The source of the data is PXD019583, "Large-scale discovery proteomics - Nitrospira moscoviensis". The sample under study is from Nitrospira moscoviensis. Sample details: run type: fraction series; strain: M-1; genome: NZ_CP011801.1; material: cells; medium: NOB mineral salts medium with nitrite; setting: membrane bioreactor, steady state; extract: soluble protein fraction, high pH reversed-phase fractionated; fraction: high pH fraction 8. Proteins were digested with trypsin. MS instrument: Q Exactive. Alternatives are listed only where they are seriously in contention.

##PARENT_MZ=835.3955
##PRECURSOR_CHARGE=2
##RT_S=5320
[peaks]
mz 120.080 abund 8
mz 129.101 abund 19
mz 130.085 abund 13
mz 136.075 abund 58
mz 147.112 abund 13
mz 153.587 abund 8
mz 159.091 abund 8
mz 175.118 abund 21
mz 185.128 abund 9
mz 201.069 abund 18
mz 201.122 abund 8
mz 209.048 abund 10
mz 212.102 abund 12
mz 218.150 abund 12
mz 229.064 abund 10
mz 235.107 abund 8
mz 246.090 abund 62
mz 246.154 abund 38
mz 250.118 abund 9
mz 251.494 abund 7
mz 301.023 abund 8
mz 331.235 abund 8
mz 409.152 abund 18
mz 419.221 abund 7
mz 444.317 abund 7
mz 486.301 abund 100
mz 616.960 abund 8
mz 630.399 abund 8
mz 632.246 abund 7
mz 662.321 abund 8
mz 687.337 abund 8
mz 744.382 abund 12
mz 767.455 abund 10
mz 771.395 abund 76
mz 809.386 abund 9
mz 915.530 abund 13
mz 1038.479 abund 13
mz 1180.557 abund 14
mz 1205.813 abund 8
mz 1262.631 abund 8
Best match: MNYAEMYHWLLAK
Conf.: very strong
Backbone bonds with an ion: 8 of 12; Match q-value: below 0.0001
Fragment assignments: y1 147.112, y2 218.150, y3 331.235, y4 444.317, y5 630.399, y6 767.455, b2 246.090, b3 409.152, y1-H2O 129.101, y1-NH3 130.085, y2-NH3 201.122, b2-NH3 229.064, imm. Y 136.075, imm. W 159.091